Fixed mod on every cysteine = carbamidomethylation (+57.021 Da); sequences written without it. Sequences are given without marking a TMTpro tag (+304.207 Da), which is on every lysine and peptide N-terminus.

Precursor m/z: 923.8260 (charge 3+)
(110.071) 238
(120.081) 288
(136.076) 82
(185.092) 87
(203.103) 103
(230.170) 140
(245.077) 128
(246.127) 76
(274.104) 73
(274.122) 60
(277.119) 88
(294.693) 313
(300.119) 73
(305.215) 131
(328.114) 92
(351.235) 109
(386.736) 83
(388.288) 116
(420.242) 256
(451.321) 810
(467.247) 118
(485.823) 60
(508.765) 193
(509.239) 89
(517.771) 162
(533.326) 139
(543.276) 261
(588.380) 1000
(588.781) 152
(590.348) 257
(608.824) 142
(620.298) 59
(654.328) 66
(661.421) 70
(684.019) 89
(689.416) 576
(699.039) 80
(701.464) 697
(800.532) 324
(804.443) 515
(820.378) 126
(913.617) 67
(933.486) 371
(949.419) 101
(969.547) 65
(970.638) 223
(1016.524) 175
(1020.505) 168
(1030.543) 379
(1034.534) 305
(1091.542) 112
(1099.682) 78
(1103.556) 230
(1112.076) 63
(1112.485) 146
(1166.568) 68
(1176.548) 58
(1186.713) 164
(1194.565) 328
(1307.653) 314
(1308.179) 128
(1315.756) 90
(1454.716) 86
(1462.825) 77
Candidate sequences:
  DLGVDETCLFESEGLVLHK 99%
Mass error: +0.4 ppm | Bond coverage: 18 of 18 | Protein: Growth arrest-specific protein 2 (Gas2, P11862) | Position in protein: 123-141 | Precursor neutral mass: 2768.456 Da | Order taken from the database: none
Peak labels: {"451.321": "y1", "588.380": "y2", "294.693": "y2^2+", "701.464": "y3", "351.235": "y3^2+", "800.532": "y4", "913.617": "y5", "970.638": "y6", "485.823": "y6^2+", "1099.682": "y7", "1186.713": "y8", "1315.756": "y9", "1462.825": "y10", "420.242": "b1", "533.326": "b2", "590.348": "b3", "689.416": "b4", "804.443": "b5", "933.486": "b6", "1034.534": "b7", "1194.565": "b8", "1307.653": "b9", "1454.716": "b10", "1016.524": "b7-H2O", "1176.548": "b8-H2O", "661.421": "a4", "1166.568": "a8", "245.077": "int. DE", "246.127": "int. CL-CO", "274.104": "int. SEG", "274.122": "int. CL", "277.119": "int. FE", "110.071": "imm H", "120.081": "imm F", "305.215": "cleaved tag"}

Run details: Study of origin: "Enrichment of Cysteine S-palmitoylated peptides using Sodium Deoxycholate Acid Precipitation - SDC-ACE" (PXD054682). The study's record names Acyrthosiphon pisum and Mus musculus. Sample details: material: tissue membrane protein fraction (pooled TMT mix of six tissues); tmt channels: kidney, heart, brain, liver, brown adipose tissue, white adipose tissue (2 replicates each), tissue mixture; extract: SDC-ACE enriched de-palmitoylated peptides; method: TMTpro labelling, high pH RP fractionation, Orbitrap Exploris 480, HCD; fraction: high pH fraction 04. The protease used was trypsin. Fragmentation by HCD.